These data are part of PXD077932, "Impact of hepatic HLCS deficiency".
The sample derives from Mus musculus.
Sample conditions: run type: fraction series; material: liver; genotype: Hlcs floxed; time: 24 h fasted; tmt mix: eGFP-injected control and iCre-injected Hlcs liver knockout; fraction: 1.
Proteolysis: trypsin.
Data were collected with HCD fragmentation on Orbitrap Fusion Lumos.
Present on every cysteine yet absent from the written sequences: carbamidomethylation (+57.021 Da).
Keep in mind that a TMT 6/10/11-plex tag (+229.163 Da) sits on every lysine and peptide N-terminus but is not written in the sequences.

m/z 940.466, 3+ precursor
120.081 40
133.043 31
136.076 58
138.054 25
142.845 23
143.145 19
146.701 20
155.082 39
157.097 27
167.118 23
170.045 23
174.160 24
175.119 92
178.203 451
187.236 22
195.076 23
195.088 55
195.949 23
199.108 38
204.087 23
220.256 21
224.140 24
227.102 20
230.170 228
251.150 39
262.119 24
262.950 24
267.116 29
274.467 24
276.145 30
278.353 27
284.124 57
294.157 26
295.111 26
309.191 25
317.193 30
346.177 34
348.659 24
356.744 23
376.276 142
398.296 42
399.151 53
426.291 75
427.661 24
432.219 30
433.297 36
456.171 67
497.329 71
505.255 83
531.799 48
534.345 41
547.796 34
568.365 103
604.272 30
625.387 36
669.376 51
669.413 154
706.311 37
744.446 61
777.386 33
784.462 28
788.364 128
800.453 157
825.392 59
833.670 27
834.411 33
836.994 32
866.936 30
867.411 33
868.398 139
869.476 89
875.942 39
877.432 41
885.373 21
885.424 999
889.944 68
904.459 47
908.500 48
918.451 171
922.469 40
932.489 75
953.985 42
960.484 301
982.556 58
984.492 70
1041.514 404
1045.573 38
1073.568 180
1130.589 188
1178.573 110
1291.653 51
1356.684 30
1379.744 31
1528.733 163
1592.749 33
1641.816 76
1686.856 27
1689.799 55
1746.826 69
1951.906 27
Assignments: imm. C(cam) 133.043 | internal GP 155.082 | internal GV 157.097 | y1 175.119 | internal HG 195.088 | internal PE-CO 199.108 | internal PE 227.102 | intact tag 230.170 | internal LH 251.150 | internal GPE 284.124 | internal HGV 294.157 | a2 398.296 | internal PEGD 399.151 | b2 426.291 | b3 497.329 | y4 505.255 | b4 568.365 | b5 669.413 | y7 788.364 | b6 800.453 | y8-H2O 867.411 | y8-NH3 868.398 | y8 885.424 | b15++ 889.944 | b16++ 918.451 | a7 932.489 | b7 960.484 | y9 984.492 | y10 1041.514 | a8 1045.573 | b8 1073.568 | b9 1130.589 | y11 1178.573 | y12 1291.653 | b11 1356.684 | b13 1528.733 | y15 1592.749 | b14 1641.816 | y16 1689.799 | y17 1746.826
Likeliest peptide: PVAATMCIGPEGDLHGVPPGECAVR, probability 0.99
PTMs: only the fixed ones | Theoretical neutral mass: 2818.3767 Da | Bonds covered: 18 of 24 | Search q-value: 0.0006 | Protein's organism: Mus musculus | Neutral mass: 2818.376 Da